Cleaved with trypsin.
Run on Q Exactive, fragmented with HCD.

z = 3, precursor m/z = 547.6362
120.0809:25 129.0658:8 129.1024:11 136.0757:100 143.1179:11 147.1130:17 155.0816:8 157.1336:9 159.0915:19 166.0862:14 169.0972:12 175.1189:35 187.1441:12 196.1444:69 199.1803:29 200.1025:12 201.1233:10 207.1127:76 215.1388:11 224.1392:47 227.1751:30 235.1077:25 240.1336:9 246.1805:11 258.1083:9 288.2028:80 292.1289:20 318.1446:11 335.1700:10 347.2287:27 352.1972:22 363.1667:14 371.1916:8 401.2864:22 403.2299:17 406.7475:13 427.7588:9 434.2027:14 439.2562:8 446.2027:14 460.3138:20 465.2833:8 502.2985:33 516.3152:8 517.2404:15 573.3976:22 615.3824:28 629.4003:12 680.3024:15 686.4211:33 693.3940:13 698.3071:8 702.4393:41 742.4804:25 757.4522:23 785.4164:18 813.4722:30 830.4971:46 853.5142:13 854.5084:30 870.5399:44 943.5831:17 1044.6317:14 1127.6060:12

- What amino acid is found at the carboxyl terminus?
  Lysine, written K.

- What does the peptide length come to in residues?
  It has 15 residues.

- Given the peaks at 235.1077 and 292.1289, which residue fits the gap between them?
  Observed 57.0212, residue mass 57.0215, matched to glycine (G).

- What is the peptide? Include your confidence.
  AYGAAYTLQELLTVK
Conf.: high, 99%
Other contenders: nothing close

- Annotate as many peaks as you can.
  - 147.1130: y1+
- 246.1805: y2+
- 347.2287: y3+
- 460.3138: y4+
- 573.3976: y5+
- 702.4393: y6+
- 830.4971: y7+
- 943.5831: y8+
- 1044.6317: y9+
- 235.1077: b2+
- 292.1289: b3+
- 363.1667: b4+
- 434.2027: b5+
- 698.3071: b7+
- 129.1024: y1-H2O+
- 813.4722: y7-NH3+
- 406.7475: y7-H2O++
- 680.3024: b7-H2O+
- 207.1127: a2+
- 335.1700: a4+
- 200.1025: int GAA
- 371.1916: int LQE
- 136.0757: immonium Y

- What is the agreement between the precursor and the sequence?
  The calculated m/z comes out at 547.6347, for an error of +2.8 ppm.

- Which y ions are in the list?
  y1, y2, y3, y4, y5, y6, y7, y8 and y9.

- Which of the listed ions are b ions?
  b2, b3, b4, b5 and b7.